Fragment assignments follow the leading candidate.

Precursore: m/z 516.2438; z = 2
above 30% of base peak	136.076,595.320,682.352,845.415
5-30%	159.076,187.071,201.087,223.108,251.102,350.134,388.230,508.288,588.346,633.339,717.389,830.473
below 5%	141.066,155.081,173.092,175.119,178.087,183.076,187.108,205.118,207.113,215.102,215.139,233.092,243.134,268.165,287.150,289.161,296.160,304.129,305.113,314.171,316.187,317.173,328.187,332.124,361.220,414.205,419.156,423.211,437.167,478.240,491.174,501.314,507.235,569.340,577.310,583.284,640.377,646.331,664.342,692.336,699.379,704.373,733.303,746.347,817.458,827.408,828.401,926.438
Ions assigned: y2 205.118 | y3 361.220 | y4 508.288 | y5 595.320 | y6 682.352 | y7 845.415 | y7++ 423.211 | b2 187.071 | b3 350.134 | b4 437.167 | y2-H2O 187.108 | y5-H2O 577.310 | y5-H2O++ 289.161 | y6-H2O 664.342 | y7-H2O 827.408 | y7-H2O++ 414.205 | b3-H2O 332.124 | b4-H2O 419.156 | a2 159.076 | prec-H2O++ 507.235 | int(YS-CO) 223.108 | int(YS-H2O) 233.092 | int(YS) 251.102 | int(SSFR) 478.240 | imm Y 136.076
Top candidate: DAYSSFRSV, confident
Modifications: none; Calculated mass: 1030.4720 Da; Mass error: +1.0 ppm; Share of listed intensity explained: 72%; Cleavages seen: 6 of 8; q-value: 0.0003; Species: Homo sapiens; Observed mass: 1030.473 Da
Likely also present: EALESLVNR (2+), giving y1 175.119 | b2 201.087 | b3 314.171 | y3 388.230 | y4 501.314 | y5 588.346 | y6 717.389 | y7 830.473

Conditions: The sample under study is from Homo sapiens. Recorded for this sample: extract: HLA-I bound peptides (immunoprecipitation). Prep note: protease digestion skipped. Mass spectrometer: Orbitrap Fusion Lumos. Fragmentation method: HCD.